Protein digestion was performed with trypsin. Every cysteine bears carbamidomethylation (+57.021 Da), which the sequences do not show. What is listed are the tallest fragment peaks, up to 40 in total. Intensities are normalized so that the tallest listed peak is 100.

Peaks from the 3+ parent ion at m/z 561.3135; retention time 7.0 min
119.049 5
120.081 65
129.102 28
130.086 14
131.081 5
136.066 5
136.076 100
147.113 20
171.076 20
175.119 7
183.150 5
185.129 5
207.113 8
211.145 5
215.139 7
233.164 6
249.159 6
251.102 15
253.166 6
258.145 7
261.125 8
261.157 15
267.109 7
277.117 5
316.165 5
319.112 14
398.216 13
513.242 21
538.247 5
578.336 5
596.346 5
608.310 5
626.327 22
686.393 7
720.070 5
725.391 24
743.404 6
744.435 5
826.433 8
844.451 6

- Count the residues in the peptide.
  The peptide has 15 residues.

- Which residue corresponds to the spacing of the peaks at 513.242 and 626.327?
  Here the gap is 113.085, a match for leucine or isoleucine (L/I) with its residue mass of 113.084.

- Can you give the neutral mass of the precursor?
  The expression (m/z − 1.00728) × 3 evaluates to 1680.919 Da.

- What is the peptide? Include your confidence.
  LPFASLNTIVLNHDK
P(correct): 99%

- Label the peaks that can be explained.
  y1+ = 147.113; y4+ = 513.242; y5+ = 626.327; y6+ = 725.391; b2+ = 211.145; b7+ = 743.404; b8+ = 844.451; y1-H2O+ = 129.102; y1-NH3+ = 130.086; y5-H2O+ = 608.310; a2+ = 183.150; int(PFA) = 316.165; immonium F = 120.081

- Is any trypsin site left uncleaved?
  No, none.